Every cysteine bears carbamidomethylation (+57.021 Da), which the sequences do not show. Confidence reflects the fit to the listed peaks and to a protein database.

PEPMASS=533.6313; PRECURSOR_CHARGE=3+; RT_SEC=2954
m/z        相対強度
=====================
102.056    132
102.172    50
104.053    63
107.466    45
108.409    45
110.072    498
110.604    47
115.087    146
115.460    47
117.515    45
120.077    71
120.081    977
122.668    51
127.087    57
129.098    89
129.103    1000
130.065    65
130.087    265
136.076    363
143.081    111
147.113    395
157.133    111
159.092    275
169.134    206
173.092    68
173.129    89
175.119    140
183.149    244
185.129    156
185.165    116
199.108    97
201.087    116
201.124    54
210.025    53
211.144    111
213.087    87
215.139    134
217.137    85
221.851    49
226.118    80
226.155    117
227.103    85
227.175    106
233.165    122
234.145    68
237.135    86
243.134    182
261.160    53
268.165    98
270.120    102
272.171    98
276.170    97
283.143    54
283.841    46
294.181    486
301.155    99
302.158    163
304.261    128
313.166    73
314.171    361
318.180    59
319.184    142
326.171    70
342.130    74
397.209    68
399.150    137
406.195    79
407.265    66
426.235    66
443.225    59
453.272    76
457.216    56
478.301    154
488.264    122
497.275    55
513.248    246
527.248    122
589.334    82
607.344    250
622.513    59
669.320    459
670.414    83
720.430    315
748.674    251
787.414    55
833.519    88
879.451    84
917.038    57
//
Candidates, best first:
#1 AAKPEDGPLIEALFK, 0.99
PTMs: none
Theoretical neutral mass: 1597.8716 Da
Explained intensity: 48%
Order not fixed by the main ion series: K3-E5, D6-G7
Interpreted peaks: 102.056 [immonium E], 115.087 [a2], 120.081 [immonium F], 127.087 [b3-H2O 2+], 129.103 [y1-H2O], 130.087 [y1-NH3], 143.081 [b2], 147.113 [y1], 268.165 [int(GPL)], 276.170 [y2-H2O], 294.181 [y2], 314.171 [int(IEA)], 342.130 [int(PED)], 399.150 [int(PEDG)], 407.265 [y3], 426.235 [int(AKPE)], 453.272 [int(PLIE)], 478.301 [y4], 488.264 [b10-NH3 2+], 497.275 [b5], 589.334 [y5-H2O], 607.344 [y5], 669.320 [b7], 720.430 [y6], 833.519 [y7], 879.451 [b9]

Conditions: The material is from Macrostomum lignano. Sample details: strain: DV1. The proteins underwent trypsin digestion. Instrument used: Q Exactive. Fragmentation used: HCD.